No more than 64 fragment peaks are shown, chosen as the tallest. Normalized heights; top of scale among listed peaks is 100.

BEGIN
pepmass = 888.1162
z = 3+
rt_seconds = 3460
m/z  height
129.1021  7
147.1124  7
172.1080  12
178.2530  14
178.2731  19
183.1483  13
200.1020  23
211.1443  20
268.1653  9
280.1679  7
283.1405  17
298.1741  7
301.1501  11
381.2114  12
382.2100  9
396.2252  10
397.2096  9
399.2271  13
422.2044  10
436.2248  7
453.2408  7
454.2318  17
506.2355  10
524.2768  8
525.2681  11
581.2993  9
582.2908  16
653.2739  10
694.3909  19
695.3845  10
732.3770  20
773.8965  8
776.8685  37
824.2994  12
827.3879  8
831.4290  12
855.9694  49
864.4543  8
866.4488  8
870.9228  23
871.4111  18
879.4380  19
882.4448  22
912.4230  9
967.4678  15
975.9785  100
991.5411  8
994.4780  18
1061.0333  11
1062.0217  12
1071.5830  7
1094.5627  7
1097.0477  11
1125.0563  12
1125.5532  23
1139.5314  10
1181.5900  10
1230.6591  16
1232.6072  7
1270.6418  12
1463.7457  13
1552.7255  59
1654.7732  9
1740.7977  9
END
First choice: QATLGAGLPISTPC[Carbamidomethyl]TTVNKVC[Carbamidomethyl]ASGMK - 0.90
Molecular formula: C111H192N32O37S3; Calculated mass: 2661.3288 Da; Error: -0.8 ppm; Backbone bonds with an ion: 12 of 25; Protein's organism: Mus musculus; Neutral mass: 2661.327 Da; Order not shown by the fragments: Q1-A2, G5-A6, G7-L8, P9-I10, P13-V17, N18-V20, C21-A22, S23-M25
Assignments: {"y1+ +K": 147.1124, "y4+ +SGM": 422.2044, "y6+ +C[Carbamidomethyl]A": 653.2739, "y9+ +NKV": 994.4780, "y14+": 1552.7255, "y14++": 776.8685, "y15++ +T": 827.3879, "y16+ +S": 1740.7977, "y18++ +PI": 975.9785, "y20++ +GL": 1061.0333, "y22++ +GA": 1125.0563, "y23++ +L": 1181.5900, "b2+ +QA": 200.1020, "b3+ +T": 301.1501, "y1-H2O+": 129.1021, "y18-NH3++": 967.4678, "b3-H2O+": 283.1405, "b4-H2O+": 396.2252, "b4-NH3+": 397.2096, "b5-H2O+": 453.2408, "b5-NH3+": 454.2318, "b6-H2O+": 524.2768, "b6-NH3+": 525.2681, "b7-H2O+": 581.2993, "b7-NH3+": 582.2908, "b8-H2O+": 694.3909, "b11-H2O+": 991.5411, "a2+": 172.1080, "precursor-NH3+++": 882.4448, "internal LP-CO": 183.1483, "internal LP": 211.1443, "internal GLP": 268.1653, "internal PIS": 298.1741, "y22++ iso1": 1125.5532}

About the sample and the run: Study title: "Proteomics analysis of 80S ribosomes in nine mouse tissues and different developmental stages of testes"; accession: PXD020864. The sample derives from Mus musculus. 80S monosomes isolated; proteins extracted in urea buffer, trypsin digested, desalted on tC18 Sep-Pak; nanoLC (Easy-nLC 1200, PepMap C18 trap and 25 cm analytical column) coupled to Orbitrap Fusion Lumos. Recorded for this sample: material: brain; time: adult; extract: 80S ribosome (monosome) proteins. Protein cleavage by trypsin. Tandem mass spectra were obtained on Orbitrap Fusion Lumos by means of HCD fragmentation.